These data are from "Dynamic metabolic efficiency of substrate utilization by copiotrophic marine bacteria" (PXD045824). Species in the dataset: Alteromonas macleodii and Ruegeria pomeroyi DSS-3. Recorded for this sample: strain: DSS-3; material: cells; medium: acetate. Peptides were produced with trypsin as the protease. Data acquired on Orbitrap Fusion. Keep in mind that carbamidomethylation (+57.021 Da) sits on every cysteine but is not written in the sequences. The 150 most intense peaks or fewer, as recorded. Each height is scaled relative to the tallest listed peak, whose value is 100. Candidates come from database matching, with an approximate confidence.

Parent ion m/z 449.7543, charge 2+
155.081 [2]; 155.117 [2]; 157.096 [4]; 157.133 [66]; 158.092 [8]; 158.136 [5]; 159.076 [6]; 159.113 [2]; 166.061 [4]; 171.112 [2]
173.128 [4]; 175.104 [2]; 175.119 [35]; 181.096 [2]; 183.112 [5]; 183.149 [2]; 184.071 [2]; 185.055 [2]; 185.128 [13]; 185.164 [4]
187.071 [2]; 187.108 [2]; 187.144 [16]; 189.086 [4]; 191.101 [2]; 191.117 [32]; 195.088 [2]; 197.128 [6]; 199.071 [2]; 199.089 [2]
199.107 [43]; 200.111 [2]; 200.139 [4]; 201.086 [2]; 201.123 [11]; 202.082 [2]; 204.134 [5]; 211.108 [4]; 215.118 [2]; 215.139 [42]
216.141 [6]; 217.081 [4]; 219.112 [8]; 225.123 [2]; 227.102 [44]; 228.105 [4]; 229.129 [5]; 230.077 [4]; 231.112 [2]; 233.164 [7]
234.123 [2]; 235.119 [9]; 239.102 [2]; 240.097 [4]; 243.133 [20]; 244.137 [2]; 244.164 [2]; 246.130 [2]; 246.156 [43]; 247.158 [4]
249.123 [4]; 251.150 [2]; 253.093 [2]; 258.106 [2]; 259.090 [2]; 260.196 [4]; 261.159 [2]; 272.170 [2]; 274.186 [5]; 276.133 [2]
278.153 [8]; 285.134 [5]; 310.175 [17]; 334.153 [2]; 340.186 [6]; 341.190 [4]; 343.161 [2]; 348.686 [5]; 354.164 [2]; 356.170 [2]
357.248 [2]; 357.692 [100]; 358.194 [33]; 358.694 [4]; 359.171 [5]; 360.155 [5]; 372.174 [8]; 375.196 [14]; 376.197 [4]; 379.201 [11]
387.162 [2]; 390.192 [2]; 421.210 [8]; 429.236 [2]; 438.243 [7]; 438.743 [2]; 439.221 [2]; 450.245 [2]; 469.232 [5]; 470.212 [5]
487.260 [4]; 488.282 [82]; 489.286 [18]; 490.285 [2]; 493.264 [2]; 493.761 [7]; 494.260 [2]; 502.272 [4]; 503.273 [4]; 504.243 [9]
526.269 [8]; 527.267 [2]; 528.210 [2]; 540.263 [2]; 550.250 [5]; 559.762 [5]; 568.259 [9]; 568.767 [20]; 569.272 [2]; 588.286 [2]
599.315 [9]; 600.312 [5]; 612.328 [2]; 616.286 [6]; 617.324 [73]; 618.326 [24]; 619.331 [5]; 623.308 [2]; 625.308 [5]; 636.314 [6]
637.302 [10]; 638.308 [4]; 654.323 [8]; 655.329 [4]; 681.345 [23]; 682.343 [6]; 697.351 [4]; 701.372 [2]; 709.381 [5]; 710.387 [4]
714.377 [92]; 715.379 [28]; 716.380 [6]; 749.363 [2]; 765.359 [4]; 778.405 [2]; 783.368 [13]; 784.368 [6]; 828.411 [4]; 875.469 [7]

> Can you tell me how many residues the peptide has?
8 residues in total.

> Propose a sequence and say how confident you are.
* AIPELEAR	99%

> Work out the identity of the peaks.
ion	m/z
a_2	157.13
y_1-NH3	158.09
a_2 iso1	158.14
y_1	175.12
b_2	185.13
int. PE-CO	199.11
int. PE-CO iso1	200.11
int. EA	201.09
int. EL-CO	215.14
int. EL-CO iso1	216.14
int. EL-H2O	225.12
int. PE	227.10
int. PE iso1	228.11
y_2-NH3	229.13
int. EL	243.13
int. EL iso1	244.14
y_2	246.16
y_2 iso1	247.16
int. IPE	340.19
y_6-H2O++	348.69
int. ELE-H2O	354.16
y_6++	357.69
y_6++ iso1	358.19
y_6++ iso2	358.69
int. ELE	372.17
y_3	375.20
y_3 iso1	376.20
int. PELE	469.23
y_4	488.28
y_4 iso1	489.29
y_4 iso2	490.29
int. PELEA	540.26
y_5-H2O	599.32
y_5	617.32
y_5 iso1	618.33
y_5 iso2	619.33
y_6-NH3	697.35
y_6	714.38
y_6 iso1	715.38
y_6 iso2	716.38

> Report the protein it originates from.
Phytoene synthase (SPO2129, Q5LRJ8, Ruegeria pomeroyi), residues 166 to 173.

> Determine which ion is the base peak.
The signal at m/z 357.692 corresponds to y_6++, namely the last 6 residues (PELEAR), charge 2+.

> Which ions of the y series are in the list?
y1, y2, y3, y4, y5 and y6.

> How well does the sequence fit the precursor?
The theoretical m/z is 449.7533, which gives an error of +2.3 ppm.